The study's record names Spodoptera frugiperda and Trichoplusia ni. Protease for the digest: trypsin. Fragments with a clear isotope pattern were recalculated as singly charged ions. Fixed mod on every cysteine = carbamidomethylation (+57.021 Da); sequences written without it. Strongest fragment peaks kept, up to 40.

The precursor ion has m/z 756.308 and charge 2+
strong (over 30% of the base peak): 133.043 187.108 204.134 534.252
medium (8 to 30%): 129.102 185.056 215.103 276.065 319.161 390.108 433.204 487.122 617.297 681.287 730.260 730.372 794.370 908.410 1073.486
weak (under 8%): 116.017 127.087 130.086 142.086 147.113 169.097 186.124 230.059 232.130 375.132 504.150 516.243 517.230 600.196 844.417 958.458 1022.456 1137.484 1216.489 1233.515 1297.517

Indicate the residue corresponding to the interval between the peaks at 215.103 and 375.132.
The gap equals 160.029 and corresponds to cysteine (C) with carbamidomethylation, which has a residue mass of 160.031.

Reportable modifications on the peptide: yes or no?
Yes. Modification(s): oxidation on M8.

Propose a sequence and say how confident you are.
- DVCDNNLM(ox)TNDGK: confident

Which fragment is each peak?
129.102	y1-18
130.086	y1-17
133.043	C(cam) immonium
147.113	y1
186.124	y2-18
187.108	a2
204.134	y2
215.103	b2
276.065	internal-CD
319.161	y3
375.132	b3
390.108	internal-CDN
433.204	y4
504.150	internal-CDNN
516.243	y5-18
517.230	y5-17
534.252	y5
681.287	y6
730.372	y7-64
794.370	y7
844.417	y8-64
908.410	y8
958.458	y9-64
1022.456	y9
1073.486	y10-64
1137.484	y10
1233.515	y11-64
1297.517	y11

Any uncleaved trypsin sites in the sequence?
It has none.

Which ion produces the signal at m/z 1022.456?
The ion y9 gives the peak at m/z 1022.456; it corresponds to the last 9 residues (NNLMTNDGK), charge 1+.

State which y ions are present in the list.
y1, y2, y3, y4, y5, y6, y7, y8, y9, y10 and y11.

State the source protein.
Uncharacterized protein LOC118277469 isoform X1 (LOC118277469, A0A9R0EX24, Spodoptera frugiperda), residues 1789 to 1801 (shared; other genes: 2).